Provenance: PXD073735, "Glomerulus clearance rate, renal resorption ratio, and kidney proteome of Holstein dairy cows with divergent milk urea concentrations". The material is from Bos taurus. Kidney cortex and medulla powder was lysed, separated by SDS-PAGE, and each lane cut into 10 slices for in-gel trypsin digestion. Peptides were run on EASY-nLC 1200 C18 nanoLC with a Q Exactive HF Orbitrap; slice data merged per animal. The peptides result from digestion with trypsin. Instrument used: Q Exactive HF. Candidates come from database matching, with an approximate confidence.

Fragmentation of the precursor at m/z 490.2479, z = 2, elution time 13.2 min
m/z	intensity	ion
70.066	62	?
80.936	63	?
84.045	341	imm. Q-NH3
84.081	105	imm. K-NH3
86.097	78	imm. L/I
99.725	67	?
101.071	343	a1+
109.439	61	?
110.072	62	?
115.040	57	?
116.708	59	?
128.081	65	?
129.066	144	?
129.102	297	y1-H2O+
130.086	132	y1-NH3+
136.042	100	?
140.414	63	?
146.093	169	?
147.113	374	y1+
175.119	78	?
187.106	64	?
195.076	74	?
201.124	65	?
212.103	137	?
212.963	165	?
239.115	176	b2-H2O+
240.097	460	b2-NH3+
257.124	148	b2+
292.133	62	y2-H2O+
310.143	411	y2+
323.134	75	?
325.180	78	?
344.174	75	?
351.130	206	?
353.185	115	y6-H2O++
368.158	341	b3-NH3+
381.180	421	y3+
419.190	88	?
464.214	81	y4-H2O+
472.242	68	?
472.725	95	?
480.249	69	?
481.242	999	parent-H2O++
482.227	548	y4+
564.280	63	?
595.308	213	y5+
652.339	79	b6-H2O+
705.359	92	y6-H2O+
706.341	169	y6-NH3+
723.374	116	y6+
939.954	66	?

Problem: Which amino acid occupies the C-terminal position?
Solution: The residue is lysine (K).

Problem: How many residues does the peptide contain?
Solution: 8 amino acid residues.

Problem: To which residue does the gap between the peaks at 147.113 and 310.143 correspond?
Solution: The residue mass of methionine (M) with dioxidation is 163.030, which matches the gap of 163.030.

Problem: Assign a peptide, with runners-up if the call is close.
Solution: QQQLTAM[Dioxidation]K (prob. 0.90)